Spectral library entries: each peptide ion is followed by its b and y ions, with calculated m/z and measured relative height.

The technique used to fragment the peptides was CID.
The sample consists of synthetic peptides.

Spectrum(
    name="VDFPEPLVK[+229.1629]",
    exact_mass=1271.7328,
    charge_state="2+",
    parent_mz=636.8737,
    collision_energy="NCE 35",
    mz_values=[362.171, 376.276, 456.292, 459.224, 475.344, 529.826, 587.339, 588.428, 685.481, 798.403, 814.524, 897.472, 911.576],
    intensity_values=[0.050, 0.290, 1.000, 0.020, 0.140, 0.630, 0.030, 0.270, 0.710, 0.050, 0.060, 0.130, 0.200],
    label=["b3", "y1", "y6²⁺", "b4", "y2", "y7²⁺", "y8²⁺", "y3", "y4", "b7", "y5", "b8", "y6"]
)

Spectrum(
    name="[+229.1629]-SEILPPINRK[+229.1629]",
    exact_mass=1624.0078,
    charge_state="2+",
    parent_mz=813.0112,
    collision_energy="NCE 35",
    mz_values=[317.202, 376.276, 446.245, 477.308, 532.377, 533.850, 559.329, 590.392, 625.377, 646.420, 654.914, 672.413, 759.504, 769.466, 856.557, 953.609, 979.603, 1066.693, 1179.777, 1249.747, 1308.820],
    intensity_values=[0.050, 0.080, 0.290, 0.050, 0.030, 0.020, 0.380, 0.050, 0.040, 0.030, 0.030, 0.720, 0.080, 0.040, 0.050, 1.000, 0.010, 0.220, 0.120, 0.070, 0.040],
    label=["b1", "y1", "b2", "y6²⁺", "y2", "y7²⁺", "b3", "y8²⁺", "b9²⁺", "y3", "y9²⁺", "b4", "y4", "b5", "y5", "y6", "b7", "y7", "y8", "b9", "y9"]
)

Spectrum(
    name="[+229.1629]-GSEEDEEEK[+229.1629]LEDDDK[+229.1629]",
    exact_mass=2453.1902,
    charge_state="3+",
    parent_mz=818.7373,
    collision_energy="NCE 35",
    mz_values=[287.192, 374.224, 376.276, 491.303, 503.266, 606.330, 632.309, 660.874, 721.357, 725.396, 746.364, 747.336, 789.917, 802.906, 850.399, 854.438, 867.428, 876.378, 911.952, 924.941, 963.483, 976.473, 982.455, 1005.421, 1039.968, 1040.994, 1084.510, 1134.464, 1449.784, 1578.826],
    intensity_values=[0.011, 0.032, 0.463, 0.316, 0.063, 0.379, 0.095, 0.158, 0.147, 0.179, 0.295, 0.537, 0.147, 0.168, 0.126, 0.463, 0.316, 0.147, 0.084, 1.000, 0.116, 0.063, 0.853, 0.147, 0.968, 0.189, 0.063, 0.116, 0.021, 0.011],
    label=["b1", "b2", "y1", "y2", "b3", "y3", "b4", "y7²⁺", "y4", "y8²⁺", "b9²⁺", "b5", "y9²⁺", "b10²⁺", "y5", "y10²⁺", "b11²⁺", "b6", "y11²⁺", "b12²⁺", "y6", "y12²⁺", "b13²⁺", "b7", "b14²⁺", "y13²⁺", "y14²⁺", "b8", "y8", "y9"]
)

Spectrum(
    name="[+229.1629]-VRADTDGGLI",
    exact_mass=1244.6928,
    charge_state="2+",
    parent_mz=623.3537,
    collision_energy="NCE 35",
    mz_values=[386.729, 444.243, 472.754, 501.264, 557.806, 575.304, 671.404, 887.478, 917.469, 944.500, 1001.521, 1114.605],
    intensity_values=[0.020, 1.000, 0.040, 0.260, 0.340, 0.020, 0.070, 0.020, 0.010, 0.010, 0.100, 0.040],
    label=["b5²⁺", "b6²⁺", "b7²⁺", "b8²⁺", "b9²⁺", "y6", "b4", "b6", "y9", "b7", "b8", "b9"]
)

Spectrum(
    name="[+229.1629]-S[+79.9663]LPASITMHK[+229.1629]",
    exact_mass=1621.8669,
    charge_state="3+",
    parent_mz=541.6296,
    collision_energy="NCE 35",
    mz_values=[257.171, 322.691, 373.215, 376.276, 397.169, 429.757, 473.273, 508.792, 510.253, 513.335, 557.318, 607.305, 613.860, 624.306, 644.375, 678.343, 745.423, 765.375],
    intensity_values=[0.100, 0.060, 0.080, 0.210, 0.020, 0.030, 0.060, 1.000, 0.060, 0.470, 0.040, 0.030, 0.040, 0.050, 0.080, 0.050, 0.060, 0.030],
    label=["y2²⁺", "y3²⁺", "y4²⁺", "y1", "b1", "y5²⁺", "y6²⁺", "y7²⁺", "b2", "y2", "y8²⁺", "b3", "y9²⁺", "b9²⁺", "y3", "b4", "y4", "b5"]
)

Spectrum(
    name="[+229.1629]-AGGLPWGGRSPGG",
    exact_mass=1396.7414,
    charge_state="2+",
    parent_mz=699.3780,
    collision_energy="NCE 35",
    mz_values=[230.114, 301.207, 317.146, 358.229, 387.188, 415.250, 435.714, 473.247, 492.257, 520.767, 528.334, 530.268, 541.309, 549.278, 584.825, 587.290, 625.387, 633.351, 661.862, 773.369, 811.466, 868.488, 870.422, 925.509, 983.506, 1040.527, 1081.610, 1097.549, 1168.642],
    intensity_values=[0.310, 0.120, 0.070, 0.070, 0.040, 0.410, 0.010, 0.020, 0.020, 0.070, 0.870, 0.200, 0.760, 0.070, 0.330, 0.170, 0.140, 0.120, 0.400, 0.060, 0.150, 0.110, 1.000, 0.110, 0.050, 0.090, 0.050, 0.230, 0.120],
    label=["y3", "b1", "y4", "b2", "y8²⁺", "b3", "y9²⁺", "y5", "y10²⁺", "y11²⁺", "b4", "y6", "b9²⁺", "y12²⁺", "b10²⁺", "y7", "b5", "b11²⁺", "b12²⁺", "y8", "b6", "b7", "y9", "b8", "y10", "y11", "b9", "y12", "b10"]
)

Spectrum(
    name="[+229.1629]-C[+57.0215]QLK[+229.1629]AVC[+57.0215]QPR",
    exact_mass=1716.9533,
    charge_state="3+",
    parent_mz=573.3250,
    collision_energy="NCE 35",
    mz_values=[175.119, 272.172, 330.168, 365.687, 390.201, 400.230, 494.804, 518.259, 530.323, 544.316, 560.261, 579.857, 600.858, 631.344, 659.329, 664.887, 723.902, 730.366, 772.428, 988.601, 1087.624, 1158.707],
    intensity_values=[0.030, 0.100, 0.030, 0.020, 0.140, 0.040, 0.640, 0.140, 0.470, 0.240, 0.140, 0.300, 0.210, 0.090, 0.440, 0.340, 1.000, 0.210, 0.260, 0.020, 0.020, 0.010],
    label=["y1", "y2", "y5²⁺", "y6²⁺", "b1", "y3", "b4²⁺", "b2", "b5²⁺", "y7²⁺", "y4", "b6²⁺", "y8²⁺", "b3", "y5", "y9²⁺", "b8²⁺", "y6", "b9²⁺", "b4", "y7", "b6"]
)

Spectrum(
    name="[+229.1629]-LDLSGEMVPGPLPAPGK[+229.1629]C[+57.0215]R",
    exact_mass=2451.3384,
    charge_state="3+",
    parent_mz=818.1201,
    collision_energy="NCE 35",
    mz_values=[343.254, 423.745, 458.281, 459.263, 507.789, 571.365, 612.858, 641.369, 658.397, 689.895, 715.419, 739.429, 749.429, 804.949, 844.461, 846.482, 897.981, 917.519, 941.497, 975.502, 998.039, 1014.572, 1055.553, 1074.570, 1127.656, 1139.621, 1224.708, 1228.645, 1281.730, 1378.783, 1438.781, 1477.851],
    intensity_values=[0.030, 0.050, 0.110, 0.030, 0.130, 0.040, 0.090, 0.030, 0.040, 1.000, 0.040, 0.040, 0.010, 0.040, 0.150, 0.090, 0.020, 0.020, 0.050, 0.230, 0.140, 0.210, 0.070, 0.390, 0.010, 0.030, 0.040, 0.030, 0.020, 0.150, 0.020, 0.010],
    label=["b1", "y5²⁺", "b2", "y6²⁺", "y7²⁺", "b3", "y9²⁺", "y10²⁺", "b4", "y11²⁺", "b5", "y12²⁺", "y4", "y13²⁺", "b6", "y5", "y15²⁺", "y6", "y16²⁺", "b7", "y17²⁺", "y7", "y18²⁺", "b8", "y8", "b18²⁺", "y9", "b10", "y10", "y11", "b12", "y12"]
)

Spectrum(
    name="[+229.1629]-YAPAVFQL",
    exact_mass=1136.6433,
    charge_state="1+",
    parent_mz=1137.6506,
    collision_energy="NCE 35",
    mz_values=[393.234, 407.229, 464.271, 561.323, 632.361, 674.387, 731.429, 745.424, 878.497, 1006.556],
    intensity_values=[0.180, 0.030, 0.470, 0.060, 0.400, 0.310, 0.820, 0.190, 0.620, 1.000],
    label=["b1", "y3", "b2", "b3", "b4", "y6", "b5", "y7", "b6", "b7"]
)

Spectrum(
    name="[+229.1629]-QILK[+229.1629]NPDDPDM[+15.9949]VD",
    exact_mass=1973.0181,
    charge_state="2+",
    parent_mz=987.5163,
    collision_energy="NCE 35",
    mz_values=[358.229, 471.313, 576.879, 584.397, 592.228, 634.392, 691.906, 707.255, 740.432, 797.946, 871.463, 919.335, 920.998, 941.655, 1033.378, 1055.698, 1267.777, 1382.804, 1390.636, 1503.720],
    intensity_values=[0.033, 0.066, 0.022, 0.044, 0.121, 0.264, 1.000, 0.044, 0.022, 0.561, 0.176, 0.077, 0.275, 0.132, 0.033, 0.187, 0.154, 0.417, 0.022, 0.022],
    label=["b1", "b2", "b6²⁺", "b3", "y5", "b7²⁺", "b8²⁺", "y6", "b9²⁺", "b10²⁺", "b11²⁺", "y8", "b12²⁺", "b4", "y9", "b5", "b7", "b8", "y10", "y11"]
)

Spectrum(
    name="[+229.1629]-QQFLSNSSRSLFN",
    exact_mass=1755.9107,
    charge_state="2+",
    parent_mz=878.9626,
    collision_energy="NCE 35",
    mz_values=[358.229, 486.287, 633.356, 639.344, 682.860, 700.352, 723.378, 739.402, 746.440, 810.410, 812.936, 833.472, 924.453, 947.515, 1011.485, 1034.547, 1121.579, 1124.569, 1271.638, 1399.696],
    intensity_values=[0.120, 0.120, 0.200, 0.200, 0.120, 0.080, 0.080, 0.480, 0.200, 0.160, 1.000, 0.200, 0.040, 0.120, 0.120, 0.080, 0.040, 0.080, 0.080, 0.120],
    label=["b1", "b2", "b3", "b9²⁺", "b10²⁺", "y12²⁺", "y6", "b11²⁺", "b4", "y7", "b12²⁺", "b5", "y8", "b6", "y9", "b7", "b8", "y10", "y11", "y12"]
)

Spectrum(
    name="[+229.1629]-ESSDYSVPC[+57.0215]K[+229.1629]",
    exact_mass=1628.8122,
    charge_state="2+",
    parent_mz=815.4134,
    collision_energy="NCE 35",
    mz_values=[359.213, 376.276, 446.245, 533.277, 536.306, 633.359, 648.304, 732.428, 819.460, 898.399, 982.523, 997.468, 1097.550, 1184.582, 1254.551, 1271.614],
    intensity_values=[0.060, 0.100, 0.030, 0.020, 0.040, 1.000, 0.540, 0.080, 0.020, 0.280, 0.370, 0.410, 0.030, 0.030, 0.020, 0.070],
    label=["b1", "y1", "b2", "b3", "y2", "y3", "b4", "y4", "y5", "b6", "y6", "b7", "y7", "y8", "b9", "y9"]
)